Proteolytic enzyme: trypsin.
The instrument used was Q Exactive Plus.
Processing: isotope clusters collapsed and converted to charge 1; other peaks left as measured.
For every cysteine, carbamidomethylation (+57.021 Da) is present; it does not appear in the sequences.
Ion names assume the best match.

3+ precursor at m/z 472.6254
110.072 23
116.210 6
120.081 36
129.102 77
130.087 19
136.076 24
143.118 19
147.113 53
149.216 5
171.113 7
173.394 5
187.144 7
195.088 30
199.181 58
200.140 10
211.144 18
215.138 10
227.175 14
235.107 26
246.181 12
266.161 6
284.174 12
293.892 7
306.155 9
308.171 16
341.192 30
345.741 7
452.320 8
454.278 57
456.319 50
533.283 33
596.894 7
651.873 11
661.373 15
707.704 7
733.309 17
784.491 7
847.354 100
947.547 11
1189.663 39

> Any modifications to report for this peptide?
No, none to report.

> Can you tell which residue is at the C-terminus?
The residue is lysine (K).

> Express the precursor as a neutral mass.
First m/z − 1.00728, then × 3: 1414.854 Da.

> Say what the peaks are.
y_1 (147.11); y_2 (246.18); y_4 (456.32); y_7 (784.49); y_8 (947.55); b_2 (227.18); y_1-H2O (129.10); y_1-NH3 (130.09); a_2 (199.18); imm Y (136.08)

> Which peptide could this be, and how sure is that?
{"IINKYNTIPLVK": 0.99}

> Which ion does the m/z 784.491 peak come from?
m/z 784.491 represents y_7, namely the last 7 residues (NTIPLVK), charge 1+.

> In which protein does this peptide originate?
DUF4197 domain-containing protein (SAMN05444388_10568, A0A1M5NN67), residues 177 to 188; the same sequence is also encoded elsewhere (other genes: 1).